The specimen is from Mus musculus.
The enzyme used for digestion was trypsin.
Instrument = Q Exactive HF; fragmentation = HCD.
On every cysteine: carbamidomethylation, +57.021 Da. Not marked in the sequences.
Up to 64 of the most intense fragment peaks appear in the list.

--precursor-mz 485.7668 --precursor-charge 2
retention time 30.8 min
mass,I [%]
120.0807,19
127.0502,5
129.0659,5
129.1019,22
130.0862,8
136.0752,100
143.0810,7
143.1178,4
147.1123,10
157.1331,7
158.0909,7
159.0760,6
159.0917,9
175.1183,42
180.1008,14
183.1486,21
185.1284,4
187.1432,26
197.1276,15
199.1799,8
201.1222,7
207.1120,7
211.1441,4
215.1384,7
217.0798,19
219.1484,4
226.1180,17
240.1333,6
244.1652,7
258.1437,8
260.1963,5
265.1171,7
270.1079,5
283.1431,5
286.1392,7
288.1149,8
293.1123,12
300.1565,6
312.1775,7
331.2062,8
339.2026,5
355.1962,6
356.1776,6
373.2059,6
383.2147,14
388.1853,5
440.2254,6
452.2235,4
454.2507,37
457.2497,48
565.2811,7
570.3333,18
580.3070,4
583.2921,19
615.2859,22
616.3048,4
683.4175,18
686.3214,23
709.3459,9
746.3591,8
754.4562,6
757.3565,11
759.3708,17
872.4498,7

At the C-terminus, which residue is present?
It is arginine (R).

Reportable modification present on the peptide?
Yes, this peptide has deamidation on N2.

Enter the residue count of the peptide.
Length: 9 residues.

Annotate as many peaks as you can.
mz,ion
175.1183,y1 +R
457.2497,y4 +PAN
570.3333,y5 +L
683.4175,y6 +L
754.4562,y7 +A
217.0798,b2 +TN[Deamidated]
288.1149,b3 +A
158.0909,y1-17
440.2254,y4-17
270.1079,b3-18
300.1565,int. N[Deamidated]AL

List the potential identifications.
#1 TN[Deamidated]ALLPANR (prob. 98%)

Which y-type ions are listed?
y1, y4, y5, y6 and y7.

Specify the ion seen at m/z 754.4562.
For m/z 754.4562, the assignment is y7: the last 7 residues (ALLPANR), charge 1+.